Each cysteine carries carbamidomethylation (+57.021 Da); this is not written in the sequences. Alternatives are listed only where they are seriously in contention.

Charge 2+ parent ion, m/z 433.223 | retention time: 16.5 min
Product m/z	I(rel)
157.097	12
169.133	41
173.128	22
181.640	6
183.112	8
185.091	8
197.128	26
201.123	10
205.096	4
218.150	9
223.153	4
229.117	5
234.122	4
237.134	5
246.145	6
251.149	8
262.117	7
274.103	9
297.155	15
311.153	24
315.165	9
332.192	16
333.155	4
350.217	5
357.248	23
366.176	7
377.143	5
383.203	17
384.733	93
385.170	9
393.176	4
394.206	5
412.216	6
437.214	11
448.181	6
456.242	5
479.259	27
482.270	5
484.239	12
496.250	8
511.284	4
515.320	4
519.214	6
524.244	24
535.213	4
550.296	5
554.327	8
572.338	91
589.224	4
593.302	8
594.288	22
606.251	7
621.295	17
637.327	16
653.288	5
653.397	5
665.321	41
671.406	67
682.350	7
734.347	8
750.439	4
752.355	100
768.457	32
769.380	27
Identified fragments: 218.150 is y2 +AK; 332.192 is y3 +N; 479.259 is y4 +F; 594.288 is y5 +D; 665.321 is y6 +A; 752.355 is y7 +S; 201.123 is b2 +IS; 315.165 is y3-NH3; 734.347 is y7-H2O; 183.112 is b2-H2O; 173.128 is a2; 274.103 is SAD internal; 333.155 is FNA internal; 377.143 is DFN internal; 448.181 is ADFN internal
Assignment: ISADFNAK
Conf.: 99%
Runners-up: none
Elemental formula: C38H60N10O13; Matched intensity: 29%; Backbone bonds with an ion: 6 of 7; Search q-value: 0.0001; From protein: Nuclear protein STH1/NPS1 (STH1, P32597); Location: 161-168

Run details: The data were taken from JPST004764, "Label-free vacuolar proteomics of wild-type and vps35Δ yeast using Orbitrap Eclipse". Sampled organism(s): Saccharomyces cerevisiae. Conditions of this sample: strain: BY4741; material: isolated vacuoles; genotype: vps35 deletion; time: stationary phase. Protease for the digest: trypsin. Spectra were acquired by HCD fragmentation; the instrument was Orbitrap Eclipse.